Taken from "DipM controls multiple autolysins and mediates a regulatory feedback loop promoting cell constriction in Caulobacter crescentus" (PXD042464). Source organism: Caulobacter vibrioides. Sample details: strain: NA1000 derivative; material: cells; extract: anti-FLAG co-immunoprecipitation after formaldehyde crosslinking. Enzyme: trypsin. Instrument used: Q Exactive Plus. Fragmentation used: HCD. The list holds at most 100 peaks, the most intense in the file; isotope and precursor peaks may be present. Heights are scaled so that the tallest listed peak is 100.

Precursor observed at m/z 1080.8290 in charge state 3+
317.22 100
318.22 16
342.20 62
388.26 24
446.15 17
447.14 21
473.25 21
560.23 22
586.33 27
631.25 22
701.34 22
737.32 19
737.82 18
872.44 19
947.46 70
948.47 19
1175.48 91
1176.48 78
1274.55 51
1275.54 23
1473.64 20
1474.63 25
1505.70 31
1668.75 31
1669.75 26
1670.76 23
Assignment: LLDMLDEDDDVQAVYSNEDISDEDLAKLG
Conf.: 90%
Also possible: none close
Formula: C136H214N32O57S | Theoretical neutral mass: 3239.4551 Da | Precursor mass error: +3.1 ppm | Backbone bonds with an ion: 12 of 28 | Protein: Probable transcriptional regulatory protein CCNA_03352 (CCNA_03352, B8H462) | Residues: 223-251 | Species: Caulobacter vibrioides | Precursor neutral mass: 3239.465 Da
Annotated peaks: [(317.22, "y_3"), (1175.48, "b_10"), (1176.48, "b_10 isotope"), (947.46, "y_9"), (342.20, "b_3"), (1274.55, "b_11"), (1505.70, "y_14"), (1668.75, "y_15"), (586.33, "b_5"), (1669.75, "y_15 isotope"), (1474.63, "b_13 isotope"), (388.26, "y_4"), (1670.76, "y_15 2nd isotope"), (701.34, "b_6"), (473.25, "b_4"), (447.14, "int. SDED"), (1473.64, "b_13"), (948.47, "y_9 isotope"), (446.15, "int. SNED"), (318.22, "y_3 isotope")]